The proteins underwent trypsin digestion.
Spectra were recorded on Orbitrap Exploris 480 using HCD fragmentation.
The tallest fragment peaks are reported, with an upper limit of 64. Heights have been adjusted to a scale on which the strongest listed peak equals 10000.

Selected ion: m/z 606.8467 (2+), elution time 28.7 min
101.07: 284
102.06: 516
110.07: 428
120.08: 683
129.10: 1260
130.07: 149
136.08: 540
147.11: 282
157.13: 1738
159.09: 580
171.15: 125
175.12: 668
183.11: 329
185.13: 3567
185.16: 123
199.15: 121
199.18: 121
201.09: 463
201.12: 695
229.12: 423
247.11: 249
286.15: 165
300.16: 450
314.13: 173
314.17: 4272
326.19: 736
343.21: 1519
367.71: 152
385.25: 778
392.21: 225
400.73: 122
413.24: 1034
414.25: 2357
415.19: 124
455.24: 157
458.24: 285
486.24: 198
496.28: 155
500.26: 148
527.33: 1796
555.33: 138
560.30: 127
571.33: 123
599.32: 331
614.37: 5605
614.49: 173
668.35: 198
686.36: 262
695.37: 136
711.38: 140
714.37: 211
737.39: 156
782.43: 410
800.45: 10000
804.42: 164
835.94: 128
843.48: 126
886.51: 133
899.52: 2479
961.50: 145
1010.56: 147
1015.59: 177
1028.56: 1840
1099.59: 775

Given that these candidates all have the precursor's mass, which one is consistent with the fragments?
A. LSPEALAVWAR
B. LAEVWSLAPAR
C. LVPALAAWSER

Choose B, LAEVWSLAPAR. The number of matched b and y ions is 3 for A, 15 for B and 2 for C.

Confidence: confident, 99%
Ion assignments: y1 175.12, y3 343.21, y4 414.25, y5 527.33, y6 614.37, y7 800.45, y7(2+) 400.73, y8 899.52, y9 1028.56, y10 1099.59, b2 185.13, b3 314.17, b4 413.24, b5 599.32, b6 686.36, y3-NH3 326.19, y7-H2O 782.43, y7-NH3(2+) 392.21, b6-H2O 668.35, a2 157.13, a4 385.25, a5 571.33, SL-H2O internal 183.11, AE internal 201.09, SL internal 201.12, EV internal 229.12, AEV internal 300.16, WSLA internal 458.24, AEVW internal 486.24, imm(E) 102.06, imm(W) 159.09